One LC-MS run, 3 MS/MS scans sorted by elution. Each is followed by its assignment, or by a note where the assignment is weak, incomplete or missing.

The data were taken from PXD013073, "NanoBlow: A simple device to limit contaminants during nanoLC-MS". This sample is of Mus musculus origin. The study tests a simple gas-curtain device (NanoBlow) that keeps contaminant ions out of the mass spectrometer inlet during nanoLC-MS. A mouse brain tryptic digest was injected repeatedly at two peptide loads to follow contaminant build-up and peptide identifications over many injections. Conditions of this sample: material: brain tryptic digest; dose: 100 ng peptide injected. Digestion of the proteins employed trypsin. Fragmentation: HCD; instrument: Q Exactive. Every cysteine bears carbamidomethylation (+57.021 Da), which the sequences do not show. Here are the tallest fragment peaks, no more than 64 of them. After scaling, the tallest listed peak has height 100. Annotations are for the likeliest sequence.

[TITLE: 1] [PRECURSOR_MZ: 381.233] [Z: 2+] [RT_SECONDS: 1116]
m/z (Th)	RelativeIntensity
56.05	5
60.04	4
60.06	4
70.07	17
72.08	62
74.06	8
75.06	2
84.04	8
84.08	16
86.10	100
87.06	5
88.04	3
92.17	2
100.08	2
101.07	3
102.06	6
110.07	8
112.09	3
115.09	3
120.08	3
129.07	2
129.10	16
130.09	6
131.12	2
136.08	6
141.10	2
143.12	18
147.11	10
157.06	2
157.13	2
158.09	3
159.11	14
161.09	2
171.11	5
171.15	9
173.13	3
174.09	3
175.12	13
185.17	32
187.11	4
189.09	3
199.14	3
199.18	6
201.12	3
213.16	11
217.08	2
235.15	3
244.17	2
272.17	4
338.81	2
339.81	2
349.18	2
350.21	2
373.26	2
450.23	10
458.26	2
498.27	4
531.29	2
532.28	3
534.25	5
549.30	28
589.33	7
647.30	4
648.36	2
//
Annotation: 60.04 -> immonium S; 72.08 -> immonium V; 74.06 -> immonium T; 86.10 -> immonium L/I; 112.09 -> immonium R-NH3; 158.09 -> y1-NH3+; 161.09 -> int(TS-CO); 171.15 -> int(VV-CO); 173.13 -> int(VT-CO); 175.12 -> y1+; 185.17 -> a2+; 189.09 -> int(TS); 199.14 -> int(VV); 201.12 -> int(VT); 213.16 -> b2+; 349.18 -> y3+; 450.23 -> y4+; 531.29 -> y5-H2O+; 532.28 -> y5-NH3+; 549.30 -> y5+
Top hit: LVVTSSR (good, 85%)

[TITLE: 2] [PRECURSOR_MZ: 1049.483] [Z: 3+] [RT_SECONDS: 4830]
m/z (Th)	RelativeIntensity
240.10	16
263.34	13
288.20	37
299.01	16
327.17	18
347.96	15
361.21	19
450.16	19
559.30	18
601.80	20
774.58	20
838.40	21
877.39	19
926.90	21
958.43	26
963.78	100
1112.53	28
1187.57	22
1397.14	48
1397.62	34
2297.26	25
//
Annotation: -
Top hit: unknown

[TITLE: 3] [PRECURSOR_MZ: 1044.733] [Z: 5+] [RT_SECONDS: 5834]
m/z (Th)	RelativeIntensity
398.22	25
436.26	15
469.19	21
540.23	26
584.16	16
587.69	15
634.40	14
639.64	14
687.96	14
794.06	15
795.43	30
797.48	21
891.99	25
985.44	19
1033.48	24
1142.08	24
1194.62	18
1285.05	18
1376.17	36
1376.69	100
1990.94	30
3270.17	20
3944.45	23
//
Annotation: -
Top hit: not identified